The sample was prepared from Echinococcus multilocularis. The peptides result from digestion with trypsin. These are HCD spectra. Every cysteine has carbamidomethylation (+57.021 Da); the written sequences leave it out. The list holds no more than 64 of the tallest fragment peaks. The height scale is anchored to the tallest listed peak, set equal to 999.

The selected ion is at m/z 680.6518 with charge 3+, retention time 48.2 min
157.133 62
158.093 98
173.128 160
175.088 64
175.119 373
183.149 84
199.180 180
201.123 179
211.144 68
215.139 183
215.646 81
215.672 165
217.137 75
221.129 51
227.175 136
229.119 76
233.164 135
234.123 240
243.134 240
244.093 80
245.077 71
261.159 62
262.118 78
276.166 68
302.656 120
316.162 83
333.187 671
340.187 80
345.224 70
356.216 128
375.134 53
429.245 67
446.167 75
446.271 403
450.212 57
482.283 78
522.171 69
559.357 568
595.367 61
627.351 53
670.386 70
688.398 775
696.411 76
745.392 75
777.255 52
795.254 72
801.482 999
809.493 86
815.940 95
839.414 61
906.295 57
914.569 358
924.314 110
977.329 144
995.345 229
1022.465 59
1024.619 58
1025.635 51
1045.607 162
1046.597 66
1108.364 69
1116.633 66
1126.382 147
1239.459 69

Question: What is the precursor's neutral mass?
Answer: Evaluating 3 × (m/z − 1.00728) gives 2038.934 Da.

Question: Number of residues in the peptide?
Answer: Number of residues: 19.

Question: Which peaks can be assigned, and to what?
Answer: 801.482 is y7, 688.398 is y6, 333.187 is y3, 559.357 is y5, 446.271 is y4, 175.119 is y1, 914.569 is y8, 243.134 is int(IE), 995.345 is b10, 215.139 is int(IE-CO), 199.180 is int(II-CO), 1045.607 is y9, 1126.382 is b11, 977.329 is b10-H2O, 227.175 is int(II), 356.216 is int(IIE), 924.314 is b9, 158.093 is y1-NH3, 316.162 is y3-NH3, 795.254 is b8, 245.077 is int(DE), 670.386 is y6-H2O, 1239.459 is b12, 522.171 is b5, 1108.364 is b11-H2O, 276.166 is y2, 429.245 is y4-NH3, 1116.633 is y10, 175.088 is a2, 906.295 is b9-H2O, 375.134 is b4, 777.255 is b8-H2O

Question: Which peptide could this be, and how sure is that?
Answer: AMDGM[+15.9949]GTDEAMIIEILGTR - probable, 90% / AM[+15.9949]DGMGTDEAMIIEILGTR - unlikely, 10%
Too few site-determining ions to place the modification firmly.